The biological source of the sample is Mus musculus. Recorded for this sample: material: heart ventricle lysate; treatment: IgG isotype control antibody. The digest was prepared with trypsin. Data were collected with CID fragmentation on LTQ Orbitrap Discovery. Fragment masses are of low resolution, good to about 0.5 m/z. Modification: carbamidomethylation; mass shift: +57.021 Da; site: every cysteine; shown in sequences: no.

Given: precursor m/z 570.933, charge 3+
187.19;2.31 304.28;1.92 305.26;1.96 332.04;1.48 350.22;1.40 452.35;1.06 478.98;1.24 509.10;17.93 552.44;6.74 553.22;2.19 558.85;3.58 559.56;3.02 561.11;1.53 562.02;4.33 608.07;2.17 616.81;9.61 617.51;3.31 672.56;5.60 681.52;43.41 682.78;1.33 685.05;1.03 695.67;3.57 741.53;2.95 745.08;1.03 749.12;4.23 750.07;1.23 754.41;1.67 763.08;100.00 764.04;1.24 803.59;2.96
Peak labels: {"y9^2": 552.44, "y10^2 +E": 616.81, "y11^2 +E": 681.52, "y12^2 +Y": 763.08, "b2 +N(+0.98)A": 187.19, "y11-H2O^2": 672.56, "y8^2 or y12^3": 509.10}
Peptide: N(+0.98)AYEESLEHLETFK
Estimated confidence: very likely
Formula: C76H111N17O28; Explained intensity: 79%; Backbone bonds with an ion: 4 of 13; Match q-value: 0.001; Neutral mass: 1709.777 Da